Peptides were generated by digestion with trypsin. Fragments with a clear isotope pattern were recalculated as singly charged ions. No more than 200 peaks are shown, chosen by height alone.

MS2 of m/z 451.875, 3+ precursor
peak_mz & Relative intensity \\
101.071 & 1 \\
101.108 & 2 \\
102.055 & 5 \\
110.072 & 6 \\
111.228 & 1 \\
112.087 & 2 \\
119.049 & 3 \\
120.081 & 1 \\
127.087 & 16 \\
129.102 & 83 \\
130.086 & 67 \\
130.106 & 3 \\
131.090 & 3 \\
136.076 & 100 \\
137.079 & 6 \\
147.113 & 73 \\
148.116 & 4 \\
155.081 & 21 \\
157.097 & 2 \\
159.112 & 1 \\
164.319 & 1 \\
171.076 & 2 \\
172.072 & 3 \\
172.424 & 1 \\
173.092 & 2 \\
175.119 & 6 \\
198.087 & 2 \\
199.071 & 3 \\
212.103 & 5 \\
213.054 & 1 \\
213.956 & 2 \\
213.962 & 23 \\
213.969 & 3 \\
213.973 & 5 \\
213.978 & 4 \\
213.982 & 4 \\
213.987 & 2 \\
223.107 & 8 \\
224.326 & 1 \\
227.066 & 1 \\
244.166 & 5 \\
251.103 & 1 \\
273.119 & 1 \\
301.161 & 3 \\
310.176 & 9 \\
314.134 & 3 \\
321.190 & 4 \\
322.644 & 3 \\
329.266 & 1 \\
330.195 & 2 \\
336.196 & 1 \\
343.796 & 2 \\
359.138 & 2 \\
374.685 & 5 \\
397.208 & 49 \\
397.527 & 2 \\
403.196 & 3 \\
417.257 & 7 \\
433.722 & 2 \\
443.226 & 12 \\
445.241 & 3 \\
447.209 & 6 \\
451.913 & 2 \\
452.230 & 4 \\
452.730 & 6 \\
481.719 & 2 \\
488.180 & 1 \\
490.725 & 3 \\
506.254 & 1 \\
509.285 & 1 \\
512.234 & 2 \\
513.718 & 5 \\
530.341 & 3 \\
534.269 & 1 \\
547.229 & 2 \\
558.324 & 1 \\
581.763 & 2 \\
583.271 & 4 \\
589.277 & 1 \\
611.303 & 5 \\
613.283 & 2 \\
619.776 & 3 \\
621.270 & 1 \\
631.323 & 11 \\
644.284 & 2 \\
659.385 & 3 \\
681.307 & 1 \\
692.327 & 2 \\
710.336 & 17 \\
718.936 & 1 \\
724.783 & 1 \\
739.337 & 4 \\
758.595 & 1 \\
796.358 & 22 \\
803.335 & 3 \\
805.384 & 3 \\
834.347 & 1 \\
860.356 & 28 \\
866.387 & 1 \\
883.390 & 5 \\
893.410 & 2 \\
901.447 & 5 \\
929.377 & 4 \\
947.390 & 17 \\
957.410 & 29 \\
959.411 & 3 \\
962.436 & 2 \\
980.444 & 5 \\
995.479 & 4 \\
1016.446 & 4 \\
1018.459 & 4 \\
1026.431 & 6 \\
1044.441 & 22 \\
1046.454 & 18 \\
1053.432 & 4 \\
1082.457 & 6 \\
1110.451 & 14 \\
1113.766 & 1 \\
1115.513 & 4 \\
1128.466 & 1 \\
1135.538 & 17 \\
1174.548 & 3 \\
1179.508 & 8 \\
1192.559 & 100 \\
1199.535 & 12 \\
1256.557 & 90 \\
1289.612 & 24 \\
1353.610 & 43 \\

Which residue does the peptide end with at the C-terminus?
That is lysine (K).

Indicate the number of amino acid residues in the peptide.
12 amino acid residues.

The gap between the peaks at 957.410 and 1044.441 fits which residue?
The observed gap, 87.031, agrees with the residue mass of serine (S), 87.032.

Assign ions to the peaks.
147.11 y1 | 310.18 y2 | 397.21 y3 | 512.23 y4 | 613.28 y5 | 710.34 y6 | 433.72 y7(2+) | 995.48 y8 | 1199.54 y10 | 1256.56 y11 | 155.08 b2 | 212.10 b3 | 359.14 b4 | 488.18 b5 | 644.28 b6 | 322.64 b6(2+) | 957.41 b9 | 1044.44 b10 | 129.10 y1-H2O | 130.09 y1-NH3 | 692.33 y6-H2O | 1135.54 y10-CH4SO | 1192.56 y11-CH4SO | 619.78 y11-H2O(2+) | 314.13 b6-NH3(2+) | 893.41 b9-CH4SO | 980.44 b10-CH4SO | 1026.43 b10-H2O | 513.72 b10-H2O(2+) | 127.09 a2 | 1016.45 a10 | 1353.61 prec | 223.11 int SY-CO | 251.10 int SY | 101.11 Imm-K | 102.06 Imm-E | 112.09 Imm-R-NH3 | 136.08 Imm-Y | 130.11 y1-H2O+i | 131.09 y1-NH3+i | 137.08 Imm-Y+i | 148.12 y1+i

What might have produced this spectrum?
PGGM(+15.99)ERPTDSYK, 0.99